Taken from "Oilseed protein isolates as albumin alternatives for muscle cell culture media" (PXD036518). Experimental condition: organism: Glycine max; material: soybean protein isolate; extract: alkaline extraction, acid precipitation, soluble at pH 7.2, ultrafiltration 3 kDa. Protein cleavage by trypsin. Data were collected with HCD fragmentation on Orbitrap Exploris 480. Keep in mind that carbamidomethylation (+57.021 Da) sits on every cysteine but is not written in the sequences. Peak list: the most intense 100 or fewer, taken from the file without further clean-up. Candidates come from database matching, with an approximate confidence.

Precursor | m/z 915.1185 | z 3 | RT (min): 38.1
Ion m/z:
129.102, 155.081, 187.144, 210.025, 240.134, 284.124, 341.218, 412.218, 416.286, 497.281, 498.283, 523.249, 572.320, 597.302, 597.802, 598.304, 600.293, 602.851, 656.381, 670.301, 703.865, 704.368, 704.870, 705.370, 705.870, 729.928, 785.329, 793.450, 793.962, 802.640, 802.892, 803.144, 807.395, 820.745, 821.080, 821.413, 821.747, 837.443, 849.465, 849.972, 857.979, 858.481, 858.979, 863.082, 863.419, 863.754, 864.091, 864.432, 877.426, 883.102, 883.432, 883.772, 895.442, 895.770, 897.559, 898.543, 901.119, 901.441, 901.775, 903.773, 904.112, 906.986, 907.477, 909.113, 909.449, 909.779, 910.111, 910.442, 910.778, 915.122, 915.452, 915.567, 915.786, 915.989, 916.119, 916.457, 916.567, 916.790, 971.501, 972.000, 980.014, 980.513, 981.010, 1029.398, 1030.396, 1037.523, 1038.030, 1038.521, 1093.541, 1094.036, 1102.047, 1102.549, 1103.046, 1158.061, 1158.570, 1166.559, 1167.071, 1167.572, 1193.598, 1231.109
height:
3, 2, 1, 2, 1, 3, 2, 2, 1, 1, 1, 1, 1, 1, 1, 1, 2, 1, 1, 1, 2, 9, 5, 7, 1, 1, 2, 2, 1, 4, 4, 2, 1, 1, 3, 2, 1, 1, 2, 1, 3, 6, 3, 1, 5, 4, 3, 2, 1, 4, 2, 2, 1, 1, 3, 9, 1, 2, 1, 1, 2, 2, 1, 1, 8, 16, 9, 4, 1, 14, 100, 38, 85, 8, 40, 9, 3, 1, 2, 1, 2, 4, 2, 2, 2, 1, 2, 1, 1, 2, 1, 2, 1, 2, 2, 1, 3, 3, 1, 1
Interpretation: PGEKEEDEDEQPRPIPFPRPQPR (near certain, 99%)
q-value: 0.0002 | Precursor neutral mass: 2742.334 Da
Explained peaks: 909.779 [precursor-NH3+++ iso1] | 915.122 [precursor+++] | 910.111 [precursor-NH3+++ iso2] | 909.449 [precursor-NH3+++] | 863.754 [y21+++] | 910.442 [precursor-NH3+++ iso3] | 864.091 [y21+++ iso1] | 857.979 [y14++] | 284.124 [b3] | 785.329 [b7] | 1029.398 [b9] | 1038.030 [y17++ iso1] | 1158.061 [y19-NH3++] | 1102.549 [y18++ iso1] | 864.432 [y21+++ iso2] | 155.081 [b2] | 1030.396 [b9 iso1] | 1094.036 [y18-NH3++ iso1] | 849.465 [y14-NH3++] | 980.014 [y16++] | 971.501 [y16-NH3++] | 793.450 [y13++] | 1158.570 [y19-NH3++ iso1] | 412.218 [b4] | 849.972 [y14-NH3++ iso1] | 1093.541 [y18-NH3++] | 1103.046 [y18++ iso2] | 523.249 [b5-H2O] | 497.281 [y4] | 670.301 [b6] | 602.851 [y10++] | 909.113 [precursor-H2O+++] | 972.000 [y16-NH3++ iso1] | 498.283 [int. PFPR] | 1102.047 [y18++] | 820.745 [y20+++] | 1037.523 [y17++] | 1166.559 [y19++]